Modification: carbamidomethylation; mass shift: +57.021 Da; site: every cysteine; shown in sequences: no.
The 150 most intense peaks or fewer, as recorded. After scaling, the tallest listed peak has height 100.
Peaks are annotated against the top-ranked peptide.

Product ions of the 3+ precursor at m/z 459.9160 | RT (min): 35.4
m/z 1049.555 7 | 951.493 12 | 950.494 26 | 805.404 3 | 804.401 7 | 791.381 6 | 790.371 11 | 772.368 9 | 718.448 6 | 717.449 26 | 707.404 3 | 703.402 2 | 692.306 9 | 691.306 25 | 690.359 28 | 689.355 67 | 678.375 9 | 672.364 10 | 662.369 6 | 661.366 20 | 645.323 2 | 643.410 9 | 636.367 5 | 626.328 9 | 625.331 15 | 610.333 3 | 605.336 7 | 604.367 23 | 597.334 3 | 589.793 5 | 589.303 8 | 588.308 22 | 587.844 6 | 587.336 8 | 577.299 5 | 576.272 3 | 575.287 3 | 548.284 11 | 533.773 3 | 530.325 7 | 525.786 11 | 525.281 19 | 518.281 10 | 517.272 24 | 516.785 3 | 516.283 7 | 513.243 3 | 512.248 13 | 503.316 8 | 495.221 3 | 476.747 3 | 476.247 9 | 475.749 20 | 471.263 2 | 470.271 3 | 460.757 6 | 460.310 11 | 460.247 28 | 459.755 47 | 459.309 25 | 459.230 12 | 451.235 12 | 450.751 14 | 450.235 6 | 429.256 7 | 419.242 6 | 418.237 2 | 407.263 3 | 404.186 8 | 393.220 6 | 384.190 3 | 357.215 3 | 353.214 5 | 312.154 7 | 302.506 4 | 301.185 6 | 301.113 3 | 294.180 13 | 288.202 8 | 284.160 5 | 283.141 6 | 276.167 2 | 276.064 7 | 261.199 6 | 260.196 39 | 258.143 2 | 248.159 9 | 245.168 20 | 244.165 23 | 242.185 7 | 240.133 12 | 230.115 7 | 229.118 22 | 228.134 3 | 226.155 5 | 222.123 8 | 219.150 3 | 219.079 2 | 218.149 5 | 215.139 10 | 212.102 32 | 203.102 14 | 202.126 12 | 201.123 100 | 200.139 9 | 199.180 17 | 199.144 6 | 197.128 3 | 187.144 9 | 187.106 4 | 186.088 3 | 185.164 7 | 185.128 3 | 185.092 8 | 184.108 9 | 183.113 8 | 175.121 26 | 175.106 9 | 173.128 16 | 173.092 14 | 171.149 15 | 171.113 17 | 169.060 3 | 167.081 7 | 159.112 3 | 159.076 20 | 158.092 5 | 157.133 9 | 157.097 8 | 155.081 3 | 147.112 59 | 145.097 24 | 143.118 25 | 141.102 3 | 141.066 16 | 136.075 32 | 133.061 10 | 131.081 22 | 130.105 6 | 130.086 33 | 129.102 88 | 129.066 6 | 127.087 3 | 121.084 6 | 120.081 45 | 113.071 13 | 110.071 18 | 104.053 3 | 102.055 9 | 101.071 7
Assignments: 101.07 [imm(Q)]; 120.08 [imm(F)]; 121.08 [imm(F) iso1]; 129.10 [y1-H2O]; 130.09 [y1-NH3]; 130.11 [y1-H2O iso1]; 131.08 [a2]; 141.07 [b2-H2O]; 147.11 [y1]; 159.08 [b2]; 212.10 [b3-H2O]; 230.12 [b3]; 242.19 [y2-H2O]; 260.20 [y2]; 261.20 [y2 iso1]; 301.11 [int(N[Deamidated]GQ)]; 357.22 [y3-H2O]; 418.24 [y7²⁺]; 475.75 [y8²⁺]; 476.25 [y8²⁺ iso1]; 476.75 [y8²⁺ iso2]; 503.32 [y4]; 516.28 [y9-H2O²⁺]; 516.79 [y9-H2O²⁺ iso1]; 525.28 [y9²⁺]; 525.79 [y9²⁺ iso1]; 610.33 [y11²⁺]; 950.49 [y8]; 951.49 [y8 iso1]; 1049.56 [y9]
Best hit: GTAVVN[Deamidated]GQFKDIK (probable)
Error: -2.8 ppm
Explained intensity: 28%
Cleavages seen: 8 of 12
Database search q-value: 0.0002
Order not fixed by the main ion series: G1-T2, G7-F9, K10-D11

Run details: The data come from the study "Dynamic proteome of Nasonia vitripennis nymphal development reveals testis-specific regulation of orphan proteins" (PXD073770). organism=Nasonia vitripennis. Digest: trypsin. The instrument used was Q Exactive HF.